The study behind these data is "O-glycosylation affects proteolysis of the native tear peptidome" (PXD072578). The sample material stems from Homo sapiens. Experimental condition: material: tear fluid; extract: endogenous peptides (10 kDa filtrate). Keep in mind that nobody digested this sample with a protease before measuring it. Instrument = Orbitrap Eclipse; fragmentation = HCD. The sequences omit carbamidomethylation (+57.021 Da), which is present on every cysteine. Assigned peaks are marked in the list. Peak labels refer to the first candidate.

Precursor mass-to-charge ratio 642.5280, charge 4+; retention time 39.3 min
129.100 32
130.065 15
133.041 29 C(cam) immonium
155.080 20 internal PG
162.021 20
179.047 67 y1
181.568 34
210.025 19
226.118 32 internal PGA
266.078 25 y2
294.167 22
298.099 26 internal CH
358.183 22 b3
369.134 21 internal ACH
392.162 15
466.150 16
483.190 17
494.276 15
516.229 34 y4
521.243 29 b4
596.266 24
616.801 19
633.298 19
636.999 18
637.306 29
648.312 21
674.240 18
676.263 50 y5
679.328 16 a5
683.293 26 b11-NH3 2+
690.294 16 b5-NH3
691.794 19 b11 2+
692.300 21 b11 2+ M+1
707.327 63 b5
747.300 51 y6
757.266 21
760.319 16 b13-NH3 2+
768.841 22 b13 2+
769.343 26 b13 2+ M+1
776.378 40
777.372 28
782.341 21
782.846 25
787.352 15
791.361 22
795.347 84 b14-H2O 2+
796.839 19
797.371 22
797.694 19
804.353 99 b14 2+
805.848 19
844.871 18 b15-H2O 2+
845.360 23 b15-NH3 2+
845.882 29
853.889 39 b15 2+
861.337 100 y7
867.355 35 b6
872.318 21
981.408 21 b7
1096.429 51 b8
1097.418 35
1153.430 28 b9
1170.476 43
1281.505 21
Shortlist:
1. NSRYWCNDGKTPGAVNACHLSC (0.99)
Mods: only the fixed ones | Theoretical neutral mass: 2566.0900 Da | Cleavages seen: 16 of 21 | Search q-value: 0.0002 | Protein's organism: Homo sapiens | Precursor neutral mass: 2566.083 Da